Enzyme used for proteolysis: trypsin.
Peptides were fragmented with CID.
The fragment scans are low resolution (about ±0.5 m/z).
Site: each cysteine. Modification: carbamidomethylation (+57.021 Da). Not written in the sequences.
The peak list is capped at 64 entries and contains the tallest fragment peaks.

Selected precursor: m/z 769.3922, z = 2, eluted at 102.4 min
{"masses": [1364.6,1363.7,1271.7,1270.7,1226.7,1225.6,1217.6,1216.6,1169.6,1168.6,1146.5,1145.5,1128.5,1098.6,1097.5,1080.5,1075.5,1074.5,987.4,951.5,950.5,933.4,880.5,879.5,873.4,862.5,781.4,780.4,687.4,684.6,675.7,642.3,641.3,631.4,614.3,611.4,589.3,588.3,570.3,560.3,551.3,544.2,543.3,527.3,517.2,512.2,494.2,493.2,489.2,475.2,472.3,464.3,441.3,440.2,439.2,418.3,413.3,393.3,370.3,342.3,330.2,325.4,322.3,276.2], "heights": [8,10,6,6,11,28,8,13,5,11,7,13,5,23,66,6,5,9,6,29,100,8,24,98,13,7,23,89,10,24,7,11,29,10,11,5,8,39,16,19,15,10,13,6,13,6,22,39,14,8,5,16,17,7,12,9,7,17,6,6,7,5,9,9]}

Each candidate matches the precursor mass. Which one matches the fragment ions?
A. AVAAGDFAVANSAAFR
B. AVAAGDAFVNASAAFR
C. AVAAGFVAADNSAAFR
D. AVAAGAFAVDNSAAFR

AVAAGAFAVDNSAAFR, listed as D. In terms of matched b and y ions, the counts are 16 for A, 15 for B, 17 for C and 21 for D.

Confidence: confident
Fragment matches: 950.5: y9, 879.5: y8, 780.4: y7, 1097.5: y10, 588.3: b7, 641.3: b8-H2O, 951.5: y9 M+1, 1225.6: y12, 684.6: y14 2+, 880.5: y8 M+1, 781.4: y7 M+1, 1098.6: y10 M+1, 560.3: a7, 441.3: b6, 393.3: y3, 570.3: b7-H2O, 464.3: y4, 551.3: y5, 1145.5: b13, 873.4: b10, 1216.6: b14, 1168.6: y11, 1226.7: y12 M+1, 642.3: b8-H2O M+1, 1363.7: b15, 631.4: a8, 1074.5: b12, 322.3: y2, 933.4: y9-NH3, 589.3: b7 M+1, 1364.6: b15 M+1, 1217.6: b14 M+1, 862.5: y8-NH3, 1146.5: b13 M+1, 413.3: a6, 987.4: b11, 342.3: a5, 1080.5: y10-NH3, 370.3: b5, 1169.6: y11 M+1, 1128.5: b13-NH3, 1075.5: b12 M+1